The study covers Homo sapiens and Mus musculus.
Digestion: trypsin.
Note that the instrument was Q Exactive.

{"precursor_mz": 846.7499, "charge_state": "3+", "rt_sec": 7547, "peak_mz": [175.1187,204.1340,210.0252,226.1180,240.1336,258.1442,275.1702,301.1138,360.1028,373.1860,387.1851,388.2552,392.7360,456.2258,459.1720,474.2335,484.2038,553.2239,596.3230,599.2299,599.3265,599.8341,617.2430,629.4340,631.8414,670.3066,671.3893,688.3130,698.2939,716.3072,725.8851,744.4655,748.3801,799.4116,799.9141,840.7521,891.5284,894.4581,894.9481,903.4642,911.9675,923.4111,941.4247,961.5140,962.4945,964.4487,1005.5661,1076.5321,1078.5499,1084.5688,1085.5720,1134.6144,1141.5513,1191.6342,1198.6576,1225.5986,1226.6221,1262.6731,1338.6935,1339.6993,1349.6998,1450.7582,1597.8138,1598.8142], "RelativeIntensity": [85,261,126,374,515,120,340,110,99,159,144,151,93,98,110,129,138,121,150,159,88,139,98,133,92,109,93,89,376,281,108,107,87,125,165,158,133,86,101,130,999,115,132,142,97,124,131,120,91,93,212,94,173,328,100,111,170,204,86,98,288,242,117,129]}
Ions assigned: 911.9675 y17++ | 240.1336 b2-H2O+ | 698.2939 b6-H2O+ | 226.1180 int. PQ | 275.1702 y3+ | 1191.6342 y11+ | 1349.6998 y13+ | 716.3072 b6+ | 204.1340 y2+ | 1450.7582 y14+ | 1262.6731 y12+ | 799.9141 y15++ M+1 | 373.1860 int. PQF | 599.2299 b5-H2O+ | 840.7521 precursor-H2O+++ | 388.2552 y4+ | 596.3230 y11++ | 387.1851 b3+ | 961.5140 y18++ | 484.2038 b4-H2O+ | 629.4340 y6+ | 891.5284 y8+ | 941.4247 b8+ | 1005.5661 y9+ | 903.4642 y17-NH3++ | 1598.8142 y15+ M+1 | 474.2335 int. PQFT | 799.4116 y15++ | 258.1442 b2+ | 1076.5321 y20++ | 1597.8138 y15+ | 923.4111 b8-H2O+ | 301.1138 int. GEN | 459.1720 int. EDDV | 725.8851 y14++ | 744.4655 y7+ | 360.1028 int. EDD | 617.2430 b5+ | 1134.6144 y10+ | 631.8414 y12++ | 688.3130 a6+
Hits:
- EKEDDVPQFTSAGENFDKLLAGK 99%
Formula: C111H172N28O40 | Theoretical neutral mass: 2537.2286 Da | Bonds covered: 17 of 22 | Protein's organism: Homo sapiens